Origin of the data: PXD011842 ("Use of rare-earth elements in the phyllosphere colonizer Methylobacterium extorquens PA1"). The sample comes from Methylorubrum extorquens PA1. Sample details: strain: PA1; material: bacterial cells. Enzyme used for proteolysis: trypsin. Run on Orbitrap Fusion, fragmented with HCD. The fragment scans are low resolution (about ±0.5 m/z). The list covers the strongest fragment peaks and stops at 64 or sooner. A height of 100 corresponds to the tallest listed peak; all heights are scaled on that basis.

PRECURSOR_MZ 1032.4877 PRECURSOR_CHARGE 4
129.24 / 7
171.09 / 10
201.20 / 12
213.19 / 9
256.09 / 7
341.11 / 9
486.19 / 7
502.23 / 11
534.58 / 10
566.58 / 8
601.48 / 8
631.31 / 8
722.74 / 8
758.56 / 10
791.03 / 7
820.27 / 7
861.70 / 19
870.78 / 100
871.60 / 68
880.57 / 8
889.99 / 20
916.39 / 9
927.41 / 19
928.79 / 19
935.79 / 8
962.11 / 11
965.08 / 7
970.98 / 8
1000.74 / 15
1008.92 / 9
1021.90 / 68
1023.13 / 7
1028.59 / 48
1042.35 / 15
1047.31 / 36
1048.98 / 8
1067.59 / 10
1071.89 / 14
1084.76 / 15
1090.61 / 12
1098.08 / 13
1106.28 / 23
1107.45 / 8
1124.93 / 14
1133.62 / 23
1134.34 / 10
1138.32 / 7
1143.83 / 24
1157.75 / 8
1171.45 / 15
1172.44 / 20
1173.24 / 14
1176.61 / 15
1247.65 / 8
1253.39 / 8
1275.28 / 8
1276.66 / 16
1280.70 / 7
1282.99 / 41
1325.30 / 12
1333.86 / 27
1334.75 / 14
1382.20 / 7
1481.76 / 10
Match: VAESDVEEGLTSDEPDLEEDLDPRPPVVTIMGHVDHGK
Probability: 90%
Close rivals: none
PTMs: none | Precursor error: -2.6 ppm | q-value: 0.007 | Measured neutral mass: 4125.922 Da
Peak assignments: y(3) = 341.11, y(8) = 880.57, y(16)++ = 870.78, y(19)++ = 1042.35, y(21)++ = 1171.45, y(24)++ = 1333.86, y(26)+++ = 970.98, y(34)+++ = 1247.65, b(2) = 171.09, b(5) = 502.23, b(6) = 601.48, b(9) = 916.39, y(1)-H2O = 129.24, y(11)-NH3 or y(32)+++ = 1176.61